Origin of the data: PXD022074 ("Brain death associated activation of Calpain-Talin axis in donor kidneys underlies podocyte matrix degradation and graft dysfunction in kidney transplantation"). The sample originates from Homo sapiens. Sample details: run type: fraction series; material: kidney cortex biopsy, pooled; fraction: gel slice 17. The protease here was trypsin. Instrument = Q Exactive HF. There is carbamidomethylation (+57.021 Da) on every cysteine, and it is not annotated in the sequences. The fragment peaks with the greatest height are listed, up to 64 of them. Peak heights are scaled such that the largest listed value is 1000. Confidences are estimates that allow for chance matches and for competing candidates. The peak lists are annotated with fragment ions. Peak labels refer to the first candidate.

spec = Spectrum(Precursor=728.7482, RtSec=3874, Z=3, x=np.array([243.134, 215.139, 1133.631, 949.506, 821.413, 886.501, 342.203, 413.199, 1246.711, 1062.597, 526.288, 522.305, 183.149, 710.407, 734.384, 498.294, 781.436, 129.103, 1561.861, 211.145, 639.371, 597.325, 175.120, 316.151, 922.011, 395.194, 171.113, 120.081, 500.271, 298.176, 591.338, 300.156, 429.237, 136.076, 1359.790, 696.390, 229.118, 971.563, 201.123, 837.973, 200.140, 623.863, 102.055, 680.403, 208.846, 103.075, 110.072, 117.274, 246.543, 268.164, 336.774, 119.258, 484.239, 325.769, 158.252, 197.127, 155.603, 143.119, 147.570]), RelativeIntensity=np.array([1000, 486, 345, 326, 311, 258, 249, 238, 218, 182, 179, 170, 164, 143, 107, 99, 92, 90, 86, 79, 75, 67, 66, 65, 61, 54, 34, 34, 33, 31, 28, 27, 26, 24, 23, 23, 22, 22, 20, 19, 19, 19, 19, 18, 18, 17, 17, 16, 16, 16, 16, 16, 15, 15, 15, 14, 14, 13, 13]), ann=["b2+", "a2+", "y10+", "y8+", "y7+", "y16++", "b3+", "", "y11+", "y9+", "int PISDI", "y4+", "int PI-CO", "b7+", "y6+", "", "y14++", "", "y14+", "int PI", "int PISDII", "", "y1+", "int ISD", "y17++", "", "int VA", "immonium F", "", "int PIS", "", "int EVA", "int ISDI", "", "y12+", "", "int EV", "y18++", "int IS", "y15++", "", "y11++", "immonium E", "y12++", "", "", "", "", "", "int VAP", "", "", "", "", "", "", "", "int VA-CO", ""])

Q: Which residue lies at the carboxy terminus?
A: Arginine (R).

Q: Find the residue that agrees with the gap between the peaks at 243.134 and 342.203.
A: The residue matching the gap of 99.069 is valine (V), residue mass 99.068.

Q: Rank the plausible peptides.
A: LEVAPISDIIAIKSPDTFVR (confident, 99%)

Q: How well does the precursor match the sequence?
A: That is an error of +1.2 ppm, since the calculated m/z is 728.7473.